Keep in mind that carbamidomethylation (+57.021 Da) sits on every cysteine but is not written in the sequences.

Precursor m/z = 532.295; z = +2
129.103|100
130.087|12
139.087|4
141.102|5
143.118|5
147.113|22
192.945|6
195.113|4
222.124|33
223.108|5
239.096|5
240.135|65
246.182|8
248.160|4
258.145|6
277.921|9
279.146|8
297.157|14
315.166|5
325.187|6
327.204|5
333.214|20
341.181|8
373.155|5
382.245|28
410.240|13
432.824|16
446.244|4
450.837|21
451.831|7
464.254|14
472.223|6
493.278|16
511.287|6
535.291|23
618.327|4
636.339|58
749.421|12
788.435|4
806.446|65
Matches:
1. EKGITAMSVK, probability 99%
PTMs: none
Monoisotopic mass: 1062.5743 Da
Bond coverage: 8 of 9
Taxon: Homo sapiens
Peak assignments: 129.103: y1-H2O, 240.135: b2-H2O, 806.446: y8, 636.339: y6, 535.291: y5, 147.113: y1, 333.214: y3, 297.157: b3-H2O, 464.254: y4, 410.240: b4-H2O, 130.087: y1-NH3, 749.421: y7, 246.182: y2, 511.287: b5-H2O, 258.145: b2, 315.166: b3, 788.435: y8-H2O, 618.327: y6-H2O, 446.244: y4-H2O

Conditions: Source species: Homo sapiens. The sample was digested using trypsin. Fragmentation: HCD.